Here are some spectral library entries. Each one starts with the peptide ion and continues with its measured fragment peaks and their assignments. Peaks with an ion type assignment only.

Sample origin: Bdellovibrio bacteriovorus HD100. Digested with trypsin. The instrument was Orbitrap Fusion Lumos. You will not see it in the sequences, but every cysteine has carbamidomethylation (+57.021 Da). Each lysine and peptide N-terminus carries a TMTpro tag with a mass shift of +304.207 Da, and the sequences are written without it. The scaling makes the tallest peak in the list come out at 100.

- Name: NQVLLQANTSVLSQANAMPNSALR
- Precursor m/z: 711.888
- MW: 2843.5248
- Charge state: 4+
#mass/charge | Rel. Int. | ion
1372.694 | 7 | y13
1259.613 | 18 | y12
1172.579 | 8 | y11
1044.521 | 18 | y10
1000.607 | 9 | b6
973.482 | 24 | y9
872.550 | 22 | b5
859.441 | 15 | y8
788.406 | 23 | y7
759.468 | 66 | b4
657.366 | 100 | y6
646.383 | 62 | b3
640.342 | 8 | y6-NH3
618.386 | 6 | a3
560.313 | 8 | y5
547.315 | 52 | b2
419.258 | 8 | b1
329.186 | 11 | y6(2+)
242.150 | 6 | LQ internal
216.098 | 6 | NT internal
Confidence: 0.99

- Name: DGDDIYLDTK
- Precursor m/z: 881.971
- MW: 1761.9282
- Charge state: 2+
#mass/charge | Rel. Int. | ion
1343.711 | 20 | y9
1211.575 | 64 | b8
1171.650 | 23 | y7
1096.544 | 28 | b7
1056.624 | 29 | y6
983.463 | 62 | b6
955.466 | 14 | a6
943.537 | 32 | y5
872.964 | 25 | prec-H2O(2+)
820.402 | 41 | b5
780.475 | 35 | y4
707.315 | 99 | b4
667.394 | 41 | y3
592.289 | 42 | b3
552.366 | 100 | y2
451.320 | 52 | y1
420.241 | 44 | b1
305.214 | 25 | whole tag
Confidence: 0.99

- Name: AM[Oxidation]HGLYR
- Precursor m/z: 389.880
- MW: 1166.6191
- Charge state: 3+
#mass/charge | Rel. Int. | ion
728.381 | 13 | y6-CH4SO
645.347 | 21 | y5
523.287 | 13 | b2
508.287 | 100 | y4
491.260 | 8 | y4-NH3
459.288 | 44 | b2-CH4SO
451.265 | 13 | y3
376.251 | 58 | b1
368.548 | 22 | prec-CH4SO(3+)
338.182 | 8 | y2
323.176 | 23 | y5(2+)
321.156 | 13 | y2-NH3
305.214 | 82 | whole tag
175.119 | 15 | y1
110.071 | 64 | immonium H
Confidence: 0.99

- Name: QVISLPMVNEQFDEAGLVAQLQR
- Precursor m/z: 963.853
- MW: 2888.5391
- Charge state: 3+
#mass/charge | Rel. Int. | ion
1717.850 | 12 | y15
1474.758 | 10 | y13
1346.702 | 26 | y12
1199.634 | 36 | y11
1172.700 | 16 | b8
1084.609 | 21 | y10
1073.630 | 27 | b7
1066.595 | 10 | y10-H2O
955.566 | 32 | y9
884.528 | 59 | y8
845.538 | 100 | b5
817.549 | 9 | a5
732.457 | 53 | b4
699.311 | 8 | PMVNEQ internal
645.425 | 35 | b3
615.355 | 53 | y5
571.253 | 13 | PMVNE internal
544.317 | 22 | y4
532.339 | 30 | b2
442.211 | 12 | PMVN internal
433.272 | 27 | b1
416.260 | 16 | y3
328.168 | 12 | PMV internal
303.176 | 12 | y2
229.099 | 19 | PM internal
201.105 | 7 | PM-CO internal
175.118 | 10 | y1
Confidence: 0.99